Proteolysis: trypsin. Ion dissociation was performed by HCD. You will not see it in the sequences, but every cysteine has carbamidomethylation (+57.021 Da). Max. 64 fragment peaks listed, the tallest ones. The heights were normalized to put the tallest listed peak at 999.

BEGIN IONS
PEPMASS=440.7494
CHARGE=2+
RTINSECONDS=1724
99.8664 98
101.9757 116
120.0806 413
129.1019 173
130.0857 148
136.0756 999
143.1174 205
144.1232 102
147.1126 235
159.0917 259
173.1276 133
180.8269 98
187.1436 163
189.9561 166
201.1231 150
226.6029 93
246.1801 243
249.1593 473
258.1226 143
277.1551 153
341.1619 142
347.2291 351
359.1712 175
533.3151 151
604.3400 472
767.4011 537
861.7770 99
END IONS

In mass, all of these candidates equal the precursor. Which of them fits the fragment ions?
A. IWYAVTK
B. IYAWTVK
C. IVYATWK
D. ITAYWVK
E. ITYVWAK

Which one? B, IYAWTVK.

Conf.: 99%
Explained peaks: {"147.1126": "y1", "246.1801": "y2", "347.2291": "y3", "533.3151": "y4", "604.3400": "y5", "767.4011": "y6", "277.1551": "b2", "129.1019": "y1-18", "130.0857": "y1-17", "249.1593": "a2", "173.1276": "internal-TV-28", "201.1231": "internal-TV", "258.1226": "internal-AW", "341.1619": "internal-AWT-18", "359.1712": "internal-AWT", "136.0756": "immonium Y", "159.0917": "immonium W"}